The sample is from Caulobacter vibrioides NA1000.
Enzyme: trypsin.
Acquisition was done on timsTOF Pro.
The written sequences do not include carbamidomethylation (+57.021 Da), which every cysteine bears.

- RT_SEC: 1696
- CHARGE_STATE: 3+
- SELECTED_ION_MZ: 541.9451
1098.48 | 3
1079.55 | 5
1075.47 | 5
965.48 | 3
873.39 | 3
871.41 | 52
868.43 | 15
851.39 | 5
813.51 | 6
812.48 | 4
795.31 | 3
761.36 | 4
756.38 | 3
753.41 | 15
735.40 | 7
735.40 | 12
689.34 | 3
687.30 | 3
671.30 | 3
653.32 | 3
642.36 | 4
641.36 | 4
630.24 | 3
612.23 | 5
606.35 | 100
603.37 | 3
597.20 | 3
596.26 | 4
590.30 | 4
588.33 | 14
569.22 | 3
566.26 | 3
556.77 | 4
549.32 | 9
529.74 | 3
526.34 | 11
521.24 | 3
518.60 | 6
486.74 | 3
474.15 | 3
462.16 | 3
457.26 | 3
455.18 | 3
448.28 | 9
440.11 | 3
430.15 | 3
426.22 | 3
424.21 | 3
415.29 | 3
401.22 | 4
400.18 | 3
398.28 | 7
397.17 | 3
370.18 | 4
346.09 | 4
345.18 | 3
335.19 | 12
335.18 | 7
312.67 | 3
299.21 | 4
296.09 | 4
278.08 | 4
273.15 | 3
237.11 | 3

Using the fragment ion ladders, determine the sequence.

For the precursor at m/z 541.9451 in charge state 3+, the neutral mass is 1622.813 Da.

y series (read from the C-terminus; start 19.018, water plus a proton):
y 335.19: +316.17 = a gap (residues unknown)
y 448.28: +113.09 = L/I
y 549.32: +101.04 = T
y 606.35: +57.03 = G
y 753.41: +147.06 = F
y 868.43: +115.02 = D
y 1098.48: +230.05 = a mass that would fit D + D
The last y ion falls 525.34 short of MH+, which corresponds to a gap (residues unknown)

b fragments, read from the N-terminus, starting with one proton (1.007):
b 299.21: +298.20 = a gap (residues unknown)
b 398.28: +99.07 = V
b 526.34: +128.06 = Q
b 641.36: +115.02 = D
b 756.38: +115.02 = D
b 871.41: +115.03 = D

The steps fix [gap 298.20]VQDDDFGTL[gap 316.17], where a mass stands for residues that they leave open. L = Leu or Ile.

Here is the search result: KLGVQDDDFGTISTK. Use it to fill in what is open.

298.20 = KLG (calculated 298.200)
316.17 = STK (calculated 316.175)
Its calculated mass is 1622.815 Da, and the precursor gives 1622.813.

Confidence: high, 99%
Fragment ions:
- b3, 299.21
- b6-NH3++, 312.67
- y3, 335.19
- internal DDD, 346.09
- b4, 398.28
- internal GVQD, 400.18
- y8-NH3++, 426.22
- y4, 448.28
- internal QDDD, 474.15
- b5, 526.34
- b10-NH3++, 529.74
- y5, 549.32
- y6-H2O, 588.33
- y6, 606.35
- b6, 641.36
- y7-H2O, 735.40
- y7, 753.41
- b7, 756.38
- y8, 868.43
- b8, 871.41
- y10, 1098.48